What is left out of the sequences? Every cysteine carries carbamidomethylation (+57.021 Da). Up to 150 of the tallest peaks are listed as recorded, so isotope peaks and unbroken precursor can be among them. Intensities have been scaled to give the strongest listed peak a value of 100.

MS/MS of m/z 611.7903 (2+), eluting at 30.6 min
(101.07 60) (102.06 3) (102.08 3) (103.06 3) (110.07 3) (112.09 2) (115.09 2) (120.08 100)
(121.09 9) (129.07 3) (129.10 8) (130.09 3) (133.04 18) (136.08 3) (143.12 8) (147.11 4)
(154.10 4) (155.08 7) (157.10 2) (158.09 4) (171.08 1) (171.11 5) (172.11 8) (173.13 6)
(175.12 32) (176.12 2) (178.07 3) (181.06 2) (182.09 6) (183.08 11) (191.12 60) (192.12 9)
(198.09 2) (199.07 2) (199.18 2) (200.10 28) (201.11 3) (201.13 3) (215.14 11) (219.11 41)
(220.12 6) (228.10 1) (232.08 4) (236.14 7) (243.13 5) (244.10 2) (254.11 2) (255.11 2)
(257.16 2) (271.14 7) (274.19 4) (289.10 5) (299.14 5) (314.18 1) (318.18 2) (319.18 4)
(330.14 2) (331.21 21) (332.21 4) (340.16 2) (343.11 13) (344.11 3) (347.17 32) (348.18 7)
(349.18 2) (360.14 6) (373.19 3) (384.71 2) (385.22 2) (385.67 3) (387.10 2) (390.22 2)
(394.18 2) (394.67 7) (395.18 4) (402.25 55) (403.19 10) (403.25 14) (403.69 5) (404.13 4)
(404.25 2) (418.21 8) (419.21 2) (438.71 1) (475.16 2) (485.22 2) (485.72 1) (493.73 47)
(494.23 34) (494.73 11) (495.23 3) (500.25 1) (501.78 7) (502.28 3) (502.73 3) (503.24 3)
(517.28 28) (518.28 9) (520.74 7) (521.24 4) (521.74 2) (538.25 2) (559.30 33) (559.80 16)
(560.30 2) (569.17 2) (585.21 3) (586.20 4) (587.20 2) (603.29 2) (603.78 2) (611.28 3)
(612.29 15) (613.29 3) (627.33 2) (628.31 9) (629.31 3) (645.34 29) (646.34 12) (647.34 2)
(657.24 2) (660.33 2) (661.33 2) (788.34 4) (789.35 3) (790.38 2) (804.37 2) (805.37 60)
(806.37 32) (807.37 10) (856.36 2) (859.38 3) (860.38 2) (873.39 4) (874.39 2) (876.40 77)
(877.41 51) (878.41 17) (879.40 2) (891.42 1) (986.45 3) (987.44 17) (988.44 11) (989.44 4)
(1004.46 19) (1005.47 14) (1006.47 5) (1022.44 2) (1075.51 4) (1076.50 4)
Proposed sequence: FAQACQDAGVR
Chance of being right: 0.99
Modifications: only the fixed ones
Intensity explained: 81%
Cleavages seen: 10 of 10
Species: Homo sapiens
Neutral mass: 1221.566 Da
Residues the ladder does not order: none
Explained peaks: 101.07 -> imm(Q) | 102.08 -> imm(Q) M+1 | 112.09 -> imm(R-NH3) | 120.08 -> imm(F) | 121.09 -> imm(F) M+1 | 129.07 -> int AG | 129.10 -> int GV-CO | 133.04 -> imm(C(cam)) | 157.10 -> int GV | 158.09 -> y1-NH3 | 172.11 -> int AQ-CO | 175.12 -> y1 | 176.12 -> y1 M+1 | 191.12 -> a2 | 192.12 -> a2 M+1 | 200.10 -> int AQ | 201.11 -> int AQ M+1 | 219.11 -> b2 | 220.12 -> b2 M+1 | 232.08 -> int AC | 244.10 -> int QD | 257.16 -> y2-NH3 | 271.14 -> int AQA | 274.19 -> y2 | 289.10 -> int CQ | 314.18 -> y3-NH3 | 319.18 -> a3 | 330.14 -> b3-NH3 | 331.21 -> y3 | 332.21 -> y3 M+1 | 347.17 -> b3 | 348.18 -> b3 M+1 | 349.18 -> b3 M+2 | 360.14 -> int QAC | 385.22 -> y4-NH3 | 390.22 -> a4 | 394.18 -> y7-H2O++ | 394.67 -> y7-NH3++ | 395.18 -> y7-NH3++ M+1 | 402.25 -> y4 | 403.19 -> y7++ | 403.25 -> y4 M+1 | 403.69 -> y7++ M+1 | 404.13 -> int CQD | 404.25 -> y4 M+2 | 418.21 -> b4 | 419.21 -> b4 M+1 | 438.71 -> y8++ | 475.16 -> int ACQD | 493.73 -> y9-H2O++ | 494.23 -> y9-H2O++ M+1 | 494.73 -> y9-H2O++ M+2 | 495.23 -> y9-H2O++ M+3 | 500.25 -> y5-NH3 | 502.73 -> y9++ | 503.24 -> y9++ M+1 | 517.28 -> y5 | 518.28 -> y5 M+1 | 538.25 -> y10++ | 627.33 -> y6-H2O | 628.31 -> y6-NH3 | 629.31 -> y6-NH3 M+1 | 645.34 -> y6 | 646.34 -> y6 M+1 | 647.34 -> y6 M+2 | 788.34 -> y7-NH3 | 789.35 -> y7-NH3 M+1 | 805.37 -> y7 | 806.37 -> y7 M+1 | 807.37 -> y7 M+2 | 859.38 -> y8-NH3 | 860.38 -> y8-NH3 M+1 | 876.40 -> y8 | 877.41 -> y8 M+1 | 878.41 -> y8 M+2 | 879.40 -> y8 M+3 | 986.45 -> y9-H2O | 987.44 -> y9-NH3 | 988.44 -> y9-NH3 M+1 | 989.44 -> y9-NH3 M+2 | 1004.46 -> y9 | 1005.47 -> y9 M+1 | 1006.47 -> y9 M+2 | 1075.51 -> y10 | 1076.50 -> y10 M+1

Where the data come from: Species of origin: Homo sapiens. Conditions of this sample: method: Q Exactive, LC-MS/MS. Fragmentation was done with HCD.